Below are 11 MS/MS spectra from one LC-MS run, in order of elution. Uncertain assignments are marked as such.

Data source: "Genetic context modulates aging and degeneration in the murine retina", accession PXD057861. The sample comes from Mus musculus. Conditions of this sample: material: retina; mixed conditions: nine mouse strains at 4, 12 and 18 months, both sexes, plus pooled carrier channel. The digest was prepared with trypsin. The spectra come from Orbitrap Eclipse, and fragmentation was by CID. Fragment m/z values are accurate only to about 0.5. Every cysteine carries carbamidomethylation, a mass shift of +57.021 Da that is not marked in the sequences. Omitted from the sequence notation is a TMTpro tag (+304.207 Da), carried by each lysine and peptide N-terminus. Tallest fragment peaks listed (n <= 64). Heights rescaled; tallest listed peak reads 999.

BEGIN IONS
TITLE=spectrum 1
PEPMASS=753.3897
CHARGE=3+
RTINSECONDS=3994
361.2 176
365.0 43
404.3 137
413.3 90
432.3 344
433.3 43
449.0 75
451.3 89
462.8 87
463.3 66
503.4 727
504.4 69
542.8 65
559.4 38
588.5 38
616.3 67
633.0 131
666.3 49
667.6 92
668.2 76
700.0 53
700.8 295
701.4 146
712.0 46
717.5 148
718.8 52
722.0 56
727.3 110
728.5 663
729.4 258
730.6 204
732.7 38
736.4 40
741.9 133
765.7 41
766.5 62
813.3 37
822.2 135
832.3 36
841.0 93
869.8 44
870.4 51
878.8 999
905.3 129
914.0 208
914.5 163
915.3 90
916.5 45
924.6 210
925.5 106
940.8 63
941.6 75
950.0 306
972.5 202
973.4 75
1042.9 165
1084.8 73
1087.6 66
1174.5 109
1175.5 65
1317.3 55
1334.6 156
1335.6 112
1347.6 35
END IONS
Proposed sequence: VVPQPVCSN(deam)GGQNLAAGER
Conf.: 95%
Molecular formula: C88[13C]7H157N27[15N]2O32S
Theoretical neutral mass: 2257.1446 Da
Cleavages seen: 12 of 18
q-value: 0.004
Taxon: Mus musculus
Neutral mass: 2257.147 Da
Order taken from the database: V2-Q4, Q12-N13, L14-A15, G17-E18
Annotated peaks:
y17++ or b14++: 878.8
b2+ or y5+: 503.4
b4+: 728.5
y4+: 432.3
b16++: 950.0
b11++: 700.8
b4+ iso1: 729.4
b6+: 924.6
b15++: 914.0
y10+: 972.5
y3+: 361.2
b18++: 1042.9
y13+: 1334.6
y14++: 717.5
b1+: 404.3
b13++: 822.2
b15-H2O++: 905.3
y13+ iso1: 1335.6
y12+: 1174.5
b6+ iso1: 925.5
y13++: 667.6
b5++: 413.3
y10+ iso1: 973.4
y6+: 616.3
y11+: 1087.6
y12+ iso1: 1175.5
y4+ iso1: 433.3

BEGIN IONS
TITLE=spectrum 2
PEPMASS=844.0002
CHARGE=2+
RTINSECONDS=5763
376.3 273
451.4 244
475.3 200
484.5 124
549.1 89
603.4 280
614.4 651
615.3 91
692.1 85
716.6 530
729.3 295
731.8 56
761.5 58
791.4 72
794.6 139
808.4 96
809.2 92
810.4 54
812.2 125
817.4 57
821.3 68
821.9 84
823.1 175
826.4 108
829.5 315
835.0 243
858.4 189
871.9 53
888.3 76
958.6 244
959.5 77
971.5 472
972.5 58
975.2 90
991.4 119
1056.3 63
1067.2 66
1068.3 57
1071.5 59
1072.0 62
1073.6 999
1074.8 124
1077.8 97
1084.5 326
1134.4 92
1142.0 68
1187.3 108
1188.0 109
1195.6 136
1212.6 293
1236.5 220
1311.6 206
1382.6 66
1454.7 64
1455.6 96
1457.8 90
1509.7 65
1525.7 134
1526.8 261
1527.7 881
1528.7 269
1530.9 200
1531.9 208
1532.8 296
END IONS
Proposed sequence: AVQLLEDYK
Conf.: 99%
Molecular formula: C65[13C]14H129N13[15N]4O22
Theoretical neutral mass: 1685.9849 Da
Cleavages seen: 8 of 8
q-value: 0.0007
Taxon: Mus musculus
Neutral mass: 1685.986 Da
Order taken from the database: none
Annotated peaks:
b7+: 1073.6
y2+: 614.4
b4+: 716.6
y5+: 971.5
y6+: 1084.5
b5+: 829.5
y3+: 729.3
y7+: 1212.6
b3+: 603.4
b1+: 376.3
y1+: 451.4
b6+: 958.6
prec-H2O++: 835.0
b8+: 1236.5
y8+: 1311.6
b2+: 475.3
y4+: 858.4
y7-NH3+: 1195.6
b7+ iso1: 1074.8
y2+ iso1: 615.3
b6+ iso1: 959.5
y5+ iso1: 972.5

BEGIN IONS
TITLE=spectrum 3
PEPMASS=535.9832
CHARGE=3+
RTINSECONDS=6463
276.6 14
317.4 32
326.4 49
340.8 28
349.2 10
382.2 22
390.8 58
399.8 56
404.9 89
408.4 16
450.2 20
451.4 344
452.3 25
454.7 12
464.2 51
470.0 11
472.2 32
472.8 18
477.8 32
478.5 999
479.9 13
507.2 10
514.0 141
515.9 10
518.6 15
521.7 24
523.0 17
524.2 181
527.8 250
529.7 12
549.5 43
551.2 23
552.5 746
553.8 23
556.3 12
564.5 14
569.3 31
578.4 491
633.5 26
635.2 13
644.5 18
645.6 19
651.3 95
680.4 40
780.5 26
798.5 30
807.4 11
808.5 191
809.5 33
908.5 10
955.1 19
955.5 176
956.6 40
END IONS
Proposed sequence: MLMQFVTK
Conf.: 99%
Molecular formula: C61[13C]14H126N12[15N]4O17S2
Theoretical neutral mass: 1604.9279 Da
Cleavages seen: 6 of 7
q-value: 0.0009
Taxon: Mus musculus
Neutral mass: 1604.928 Da
Order taken from the database: M1-L2
Annotated peaks:
b5++: 478.5
y2+: 552.5
b7++: 578.4
y1+: 451.4
b6++: 527.8
b4+: 808.5
b5+: 955.5
y3+: 651.3
b4++: 404.9
y4-H2O++: 390.8
y4++: 399.8
y3++: 326.4
b2+: 549.5
b3+: 680.4
b5+ iso1: 956.6
b4+ iso1: 809.5
b7-H2O++: 569.3
y4+: 798.5
y3-H2O+: 633.5
y1+ iso1: 452.3

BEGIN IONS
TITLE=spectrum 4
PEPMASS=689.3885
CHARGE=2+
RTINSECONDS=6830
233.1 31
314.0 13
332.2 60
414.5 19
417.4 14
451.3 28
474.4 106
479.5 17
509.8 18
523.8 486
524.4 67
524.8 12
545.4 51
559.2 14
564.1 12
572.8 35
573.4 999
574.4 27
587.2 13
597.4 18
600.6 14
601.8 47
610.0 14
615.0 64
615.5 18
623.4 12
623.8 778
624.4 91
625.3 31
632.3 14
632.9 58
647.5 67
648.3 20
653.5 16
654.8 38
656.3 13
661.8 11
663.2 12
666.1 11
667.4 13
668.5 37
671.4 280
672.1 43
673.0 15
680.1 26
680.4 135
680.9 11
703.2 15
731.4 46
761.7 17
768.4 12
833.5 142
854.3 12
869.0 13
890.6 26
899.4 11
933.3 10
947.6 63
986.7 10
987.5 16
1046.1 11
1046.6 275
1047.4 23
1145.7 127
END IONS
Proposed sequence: SSPAWGGVVTL
Conf.: 99%
Molecular formula: C57[13C]7H101N13[15N]2O18
Theoretical neutral mass: 1376.7625 Da
Cleavages seen: 6 of 10
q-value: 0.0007
Neutral mass: 1376.762 Da
Order taken from the database: S1-A4, T10-L11
Annotated peaks:
b8+: 1046.6
b5+: 833.5
prec-H2O++: 680.4
b9+: 1145.7
b4+: 647.5
b7+: 947.6
y3+: 332.2
y6+: 545.4
y7+: 731.4
y2+: 233.1
a2+: 451.3
b6+: 890.6
b8+ iso1: 1047.4
b4+ iso1: 648.3

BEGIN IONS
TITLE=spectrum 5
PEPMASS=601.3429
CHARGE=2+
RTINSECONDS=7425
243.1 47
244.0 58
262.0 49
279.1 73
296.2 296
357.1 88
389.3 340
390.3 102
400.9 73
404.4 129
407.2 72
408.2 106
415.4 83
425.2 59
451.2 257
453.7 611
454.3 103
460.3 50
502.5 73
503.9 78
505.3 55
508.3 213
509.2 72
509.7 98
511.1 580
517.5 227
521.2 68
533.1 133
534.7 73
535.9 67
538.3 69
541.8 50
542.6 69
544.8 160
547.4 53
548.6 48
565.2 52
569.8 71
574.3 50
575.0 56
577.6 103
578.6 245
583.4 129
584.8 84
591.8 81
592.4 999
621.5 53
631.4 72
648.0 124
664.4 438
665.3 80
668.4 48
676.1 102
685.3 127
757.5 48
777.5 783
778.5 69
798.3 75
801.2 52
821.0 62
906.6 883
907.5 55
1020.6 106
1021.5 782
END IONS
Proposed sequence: VIFLENY
Conf.: 99%
Molecular formula: C52[13C]7H89N9[15N]2O15
Theoretical neutral mass: 1200.6715 Da
Cleavages seen: 6 of 6
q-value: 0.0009
Neutral mass: 1200.671 Da
Order taken from the database: none
Annotated peaks:
prec-H2O++: 592.4
b5+: 906.6
b4+: 777.5
b3+: 664.4
y2+: 296.2
b2+: 517.5
b1+: 404.4
y5+: 685.3
y3-NH3+: 408.2
b6+: 1020.6
b3+ iso1: 665.3
y6+: 798.3
y2-NH3+: 279.1
y3-H2O+: 407.2
b4+ iso1: 778.5
y4+: 538.3
y4-NH3+: 521.2
y3+: 425.2
b5+ iso1: 907.5
y5-NH3+: 668.4

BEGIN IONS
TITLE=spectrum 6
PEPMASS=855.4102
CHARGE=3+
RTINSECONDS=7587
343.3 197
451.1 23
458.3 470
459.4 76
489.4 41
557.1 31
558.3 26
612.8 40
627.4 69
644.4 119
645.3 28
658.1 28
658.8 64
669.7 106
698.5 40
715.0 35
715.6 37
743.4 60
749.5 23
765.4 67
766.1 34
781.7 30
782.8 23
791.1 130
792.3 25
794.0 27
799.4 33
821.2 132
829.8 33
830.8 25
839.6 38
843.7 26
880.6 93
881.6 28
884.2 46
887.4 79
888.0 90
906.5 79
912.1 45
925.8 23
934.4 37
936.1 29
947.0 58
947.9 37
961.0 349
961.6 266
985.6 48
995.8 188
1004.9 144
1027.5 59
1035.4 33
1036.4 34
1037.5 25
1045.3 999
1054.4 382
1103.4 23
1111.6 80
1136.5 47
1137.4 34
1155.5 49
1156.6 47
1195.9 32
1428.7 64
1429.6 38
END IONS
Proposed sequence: PSPYMFQCITEDFSVDPAR
Conf.: 99%
Molecular formula: C108[13C]7H171N25[15N]2O35S2
Theoretical neutral mass: 2563.2048 Da
Cleavages seen: 13 of 18
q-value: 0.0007
Neutral mass: 2563.209 Da
Order taken from the database: P1-S2, P3-Y4, C8-I9, P17-R19
Annotated peaks:
b15-H2O++: 1045.3
y4+: 458.3
b15++: 1054.4
b13++: 961.0
y3+: 343.3
b14-H2O++: 995.8
b14++: 1004.9
b11-H2O++: 821.2
y6+: 644.4
b5+: 880.6
b16++: 1111.6
b12++: 887.4
y8+: 906.5
y4+ iso1: 459.4
b10++: 765.4
b9+: 1428.7
b6+: 1027.5
b7+: 1155.5
y10+: 1136.5
b2+: 489.4
b9+ iso1: 1429.6
b9++: 715.0
y10+ iso1: 1137.4
y6+ iso1: 645.3
b5+ iso1: 881.6
b4+: 749.5

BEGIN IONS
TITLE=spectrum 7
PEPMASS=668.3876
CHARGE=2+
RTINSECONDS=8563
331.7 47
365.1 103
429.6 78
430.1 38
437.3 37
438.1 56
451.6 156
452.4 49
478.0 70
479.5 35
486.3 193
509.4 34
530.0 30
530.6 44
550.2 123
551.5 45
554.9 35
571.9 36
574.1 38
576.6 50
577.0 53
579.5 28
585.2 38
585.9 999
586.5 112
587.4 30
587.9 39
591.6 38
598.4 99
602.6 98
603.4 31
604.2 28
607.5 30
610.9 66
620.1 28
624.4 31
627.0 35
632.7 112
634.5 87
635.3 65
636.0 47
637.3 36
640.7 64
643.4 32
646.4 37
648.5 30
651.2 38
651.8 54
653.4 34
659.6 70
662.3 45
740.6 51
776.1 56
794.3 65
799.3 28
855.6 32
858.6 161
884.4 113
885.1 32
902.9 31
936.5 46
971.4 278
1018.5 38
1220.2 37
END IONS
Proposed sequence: M(ox)PIPVIQAF
Conf.: 99%
Molecular formula: C57[13C]7H103N11[15N]2O15S
Theoretical neutral mass: 1334.7593 Da
Cleavages seen: 4 of 8
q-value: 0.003
Taxon: Mus musculus
Neutral mass: 1334.761 Da
Order taken from the database: P2-I3, P4-V5, Q7-F9
Annotated peaks:
b6+: 971.4
b5+: 858.6
y8+: 884.4
y3+: 365.1
a3+: 634.5
y4+: 478.0
b3+: 662.3

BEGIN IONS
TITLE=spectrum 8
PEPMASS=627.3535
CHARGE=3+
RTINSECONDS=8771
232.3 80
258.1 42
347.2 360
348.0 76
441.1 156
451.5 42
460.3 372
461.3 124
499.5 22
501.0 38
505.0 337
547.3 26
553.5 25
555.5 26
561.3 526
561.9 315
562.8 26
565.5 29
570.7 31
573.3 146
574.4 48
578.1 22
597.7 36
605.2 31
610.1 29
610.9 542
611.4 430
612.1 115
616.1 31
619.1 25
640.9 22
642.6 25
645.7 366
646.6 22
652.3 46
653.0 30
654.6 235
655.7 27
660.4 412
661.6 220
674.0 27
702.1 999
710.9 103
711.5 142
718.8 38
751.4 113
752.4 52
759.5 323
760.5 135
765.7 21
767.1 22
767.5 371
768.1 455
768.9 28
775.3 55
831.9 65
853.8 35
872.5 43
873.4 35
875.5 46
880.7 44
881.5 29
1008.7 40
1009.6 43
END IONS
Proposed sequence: FAEVEQLVSLLN(deam)GR
Conf.: 95%
Molecular formula: C78[13C]7H139N19[15N]2O26
Theoretical neutral mass: 1879.0376 Da
Cleavages seen: 9 of 13
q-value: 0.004
Taxon: Mus musculus
Neutral mass: 1879.039 Da
Order taken from the database: F1-V4, G13-R14
Annotated peaks:
b10-H2O++: 702.1
b8++: 610.9
b7++: 561.3
y6+: 660.4
y4+: 460.3
b11++: 767.5
b9-H2O++: 645.7
y3+: 347.2
b6++: 505.0
y7+: 759.5
b9++: 654.6
y6+ iso1: 661.6
b5++: 441.1
y5+: 573.3
y7+ iso1: 760.5
y4+ iso1: 461.3
b4+: 751.4
b10++: 710.9
y2+: 232.3
b4+ iso1: 752.4
y5+ iso1: 574.4
b6+: 1008.7
y9++: 501.0
y10++: 565.5

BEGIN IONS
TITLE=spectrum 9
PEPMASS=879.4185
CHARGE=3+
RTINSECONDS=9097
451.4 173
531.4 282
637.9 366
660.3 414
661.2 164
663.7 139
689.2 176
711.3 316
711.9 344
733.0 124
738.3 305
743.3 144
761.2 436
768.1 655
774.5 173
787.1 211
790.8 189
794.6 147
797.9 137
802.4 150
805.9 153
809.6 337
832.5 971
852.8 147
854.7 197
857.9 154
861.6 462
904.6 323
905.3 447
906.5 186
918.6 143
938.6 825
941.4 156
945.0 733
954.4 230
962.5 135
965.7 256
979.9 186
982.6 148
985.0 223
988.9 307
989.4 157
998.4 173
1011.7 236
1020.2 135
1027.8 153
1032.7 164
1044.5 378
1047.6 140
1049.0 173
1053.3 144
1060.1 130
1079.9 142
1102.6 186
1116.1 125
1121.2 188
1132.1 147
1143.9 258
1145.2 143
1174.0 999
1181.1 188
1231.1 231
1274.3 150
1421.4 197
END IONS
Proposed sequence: N(deam)GDENYM(ox)EFLEVLTEQLDR
Conf.: 75%
Competing matches: NGDEN(deam)YM(ox)EFLEVLTEQLDR - 10%
Taxon: Mus musculus
Neutral mass: 2635.234 Da
Annotated peaks for the first candidate:
b17++: 1174.0
b11++: 832.5
b13++: 938.6
b10++: 768.1
y6+: 761.2
y5+: 660.3
b15-H2O++: 1044.5
b9++: 711.3
b14++: 988.9
y4+: 531.4
b9+: 1421.4
b14-H2O++: 979.9
y9+: 1102.6
b6+: 998.4
y5+ iso1: 661.2
b8+: 1274.3
y6-H2O+: 743.3
b7+: 1145.2

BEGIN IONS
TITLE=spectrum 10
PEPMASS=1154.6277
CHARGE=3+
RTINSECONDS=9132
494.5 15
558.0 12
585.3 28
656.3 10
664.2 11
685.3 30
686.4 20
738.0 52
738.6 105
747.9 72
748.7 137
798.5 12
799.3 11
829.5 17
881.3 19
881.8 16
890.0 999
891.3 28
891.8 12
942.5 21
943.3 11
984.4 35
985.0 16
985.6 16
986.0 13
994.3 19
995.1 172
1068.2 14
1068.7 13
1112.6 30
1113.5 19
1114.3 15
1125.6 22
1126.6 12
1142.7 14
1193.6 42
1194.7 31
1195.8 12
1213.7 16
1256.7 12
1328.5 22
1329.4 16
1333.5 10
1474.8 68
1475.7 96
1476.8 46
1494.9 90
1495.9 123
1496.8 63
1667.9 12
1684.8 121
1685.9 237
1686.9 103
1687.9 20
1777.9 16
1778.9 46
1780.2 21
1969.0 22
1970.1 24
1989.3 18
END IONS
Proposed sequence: EMYTLGITNFPIPGEPGFPLNAIYAK
Conf.: 90%
Molecular formula: C151[13C]14H251N31[15N]4O43S
Theoretical neutral mass: 3460.8602 Da
Cleavages seen: 9 of 25
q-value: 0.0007
Taxon: Mus musculus
Neutral mass: 3460.861 Da
Order taken from the database: E1-L5, G6-I7, N9-F10, P11-I12, G14-E15, P16-F18, P19-I23, Y24-K26
Annotated peaks:
y14++: 890.0
b12+: 1684.8
y11+: 1494.9
y11++: 747.9
b10+: 1474.8
b10++: 738.0
y8+: 1193.6
b15++: 984.4
y8+ iso1: 1194.7
b7+: 1112.6
y3+: 685.3
b13++: 891.3
y18++: 1125.6
b5+: 942.5
b7+ iso1: 1113.5
b5+ iso1: 943.3

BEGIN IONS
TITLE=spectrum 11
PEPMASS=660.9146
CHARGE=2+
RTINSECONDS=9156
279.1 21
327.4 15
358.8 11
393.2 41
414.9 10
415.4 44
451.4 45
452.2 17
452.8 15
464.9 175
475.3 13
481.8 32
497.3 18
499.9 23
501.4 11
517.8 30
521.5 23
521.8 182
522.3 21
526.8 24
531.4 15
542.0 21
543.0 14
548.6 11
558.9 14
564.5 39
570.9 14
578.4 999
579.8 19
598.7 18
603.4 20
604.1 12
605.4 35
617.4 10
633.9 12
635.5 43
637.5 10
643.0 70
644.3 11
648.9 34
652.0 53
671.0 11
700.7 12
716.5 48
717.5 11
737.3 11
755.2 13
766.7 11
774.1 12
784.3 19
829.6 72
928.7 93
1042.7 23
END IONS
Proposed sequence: VQAILVNIF
Conf.: 85%
Molecular formula: C57[13C]7H106N12[15N]2O15
Theoretical neutral mass: 1319.8138 Da
Cleavages seen: 5 of 8
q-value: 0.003
Taxon: Mus musculus
Neutral mass: 1319.815 Da
Order taken from the database: V1-A3, I8-F9
Annotated peaks:
b6+: 928.7
b5+: 829.6
prec-H2O++: 652.0
b4+: 716.5
y3+: 393.2
y5+: 605.4
b7+: 1042.7
y2+: 279.1
b3+: 603.4
b4+ iso1: 717.5